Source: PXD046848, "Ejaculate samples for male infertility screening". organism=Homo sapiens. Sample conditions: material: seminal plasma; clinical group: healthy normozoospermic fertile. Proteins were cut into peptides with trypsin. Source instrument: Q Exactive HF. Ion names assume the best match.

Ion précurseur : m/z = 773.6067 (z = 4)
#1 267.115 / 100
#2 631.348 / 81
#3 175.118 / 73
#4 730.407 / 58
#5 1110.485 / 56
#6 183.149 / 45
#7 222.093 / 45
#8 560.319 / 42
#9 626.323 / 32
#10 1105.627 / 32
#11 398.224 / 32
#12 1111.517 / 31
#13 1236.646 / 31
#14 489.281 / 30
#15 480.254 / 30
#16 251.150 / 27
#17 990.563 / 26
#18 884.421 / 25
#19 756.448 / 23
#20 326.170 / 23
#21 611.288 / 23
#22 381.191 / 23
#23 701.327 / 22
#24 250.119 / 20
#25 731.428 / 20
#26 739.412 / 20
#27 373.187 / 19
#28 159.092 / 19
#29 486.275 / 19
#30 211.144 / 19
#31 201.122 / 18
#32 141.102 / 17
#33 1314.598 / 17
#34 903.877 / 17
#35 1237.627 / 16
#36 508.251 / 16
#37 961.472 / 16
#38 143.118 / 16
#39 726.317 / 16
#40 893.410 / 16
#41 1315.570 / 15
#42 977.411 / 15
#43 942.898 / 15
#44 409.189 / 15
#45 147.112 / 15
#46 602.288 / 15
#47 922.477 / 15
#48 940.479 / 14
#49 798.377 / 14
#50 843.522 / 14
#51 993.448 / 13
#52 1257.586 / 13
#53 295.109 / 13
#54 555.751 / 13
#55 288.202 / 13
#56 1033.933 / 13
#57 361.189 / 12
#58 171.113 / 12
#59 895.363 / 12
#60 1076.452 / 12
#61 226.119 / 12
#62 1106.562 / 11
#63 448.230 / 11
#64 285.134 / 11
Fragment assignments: W immonium at 159.092; y1 at 175.118; int GPA at 226.119; b2 at 251.150; int VC(+57.02)L at 373.187; b3 at 398.224; y3 at 448.230; y8++ at 555.751; y4 at 611.288; b5 at 626.323; y11++ at 726.317; b6 at 739.412; y6 at 884.421; b9-H2O at 922.477; b9 at 940.479; y14++ at 942.898; y25+++ at 993.448; y8 at 1110.485; y9 at 1257.586; y10 at 1314.598
Best candidate: LHFVELGSGPAVC(+57.02)LC(+57.02)HGFPESWYSWR, probability 0.90
PTMs: carbamidomethylation on C13 and carbamidomethylation on C15
Molecular formula: C143H199N37O37S2
Theoretical neutral mass: 3090.4269 Da
Precursor mass error: -9.4 ppm
Matched intensity: 30%
Source protein: Bifunctional epoxide hydrolase 2 (EPHX2, P34913)
Location: 250-275
Protein's organism: Homo sapiens
Measured neutral mass: 3090.398 Da